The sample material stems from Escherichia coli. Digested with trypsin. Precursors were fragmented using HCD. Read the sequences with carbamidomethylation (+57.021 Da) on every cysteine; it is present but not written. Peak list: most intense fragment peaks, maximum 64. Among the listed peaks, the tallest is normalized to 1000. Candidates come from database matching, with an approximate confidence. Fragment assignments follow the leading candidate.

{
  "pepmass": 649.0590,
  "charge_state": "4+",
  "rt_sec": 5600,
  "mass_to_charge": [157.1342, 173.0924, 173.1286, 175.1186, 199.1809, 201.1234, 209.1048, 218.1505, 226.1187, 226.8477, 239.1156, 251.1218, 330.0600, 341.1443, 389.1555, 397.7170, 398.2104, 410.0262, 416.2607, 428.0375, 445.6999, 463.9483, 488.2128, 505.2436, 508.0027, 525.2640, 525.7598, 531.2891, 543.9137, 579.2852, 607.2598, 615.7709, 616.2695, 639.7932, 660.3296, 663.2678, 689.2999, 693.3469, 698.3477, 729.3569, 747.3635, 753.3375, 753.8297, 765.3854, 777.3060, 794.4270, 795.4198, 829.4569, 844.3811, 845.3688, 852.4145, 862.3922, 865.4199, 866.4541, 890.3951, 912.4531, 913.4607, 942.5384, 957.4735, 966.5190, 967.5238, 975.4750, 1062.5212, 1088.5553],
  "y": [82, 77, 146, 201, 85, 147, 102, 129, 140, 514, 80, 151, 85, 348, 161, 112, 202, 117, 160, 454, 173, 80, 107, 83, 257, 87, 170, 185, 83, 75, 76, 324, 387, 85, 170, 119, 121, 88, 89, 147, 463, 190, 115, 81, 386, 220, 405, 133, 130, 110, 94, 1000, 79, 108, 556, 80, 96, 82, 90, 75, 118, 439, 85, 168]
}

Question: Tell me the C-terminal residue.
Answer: It is arginine (R).

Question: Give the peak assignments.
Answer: y1 +R at 175.1186, y3 +QL at 416.2607, y4 +D at 531.2891, y5 +E at 660.3296, y6 +S at 747.3635, y7 +D at 862.3922, y8 +L at 975.4750, y9 +I at 1088.5553, y14^2 at 852.4145, b2 +AH at 209.1048, b6 at 663.2678, b7 +N at 777.3060, b7^2 at 389.1555, b8 +L at 890.3951, b8^2 at 445.6999, b11^2 +PQD at 615.7709, b12^2 +F at 689.2999, b13^2 +Q at 753.3375, y6-H2O at 729.3569, y7-H2O at 844.3811, y7-NH3 at 845.3688, y8-H2O at 957.4735, b11-NH3^2 at 607.2598, int PQ at 226.1187, int PQD at 341.1443, int PQDF at 488.2128, int PQDFQ at 616.2695

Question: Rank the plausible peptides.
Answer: AHHMDANLPQDFQILDSEDQLR (confidence 99%)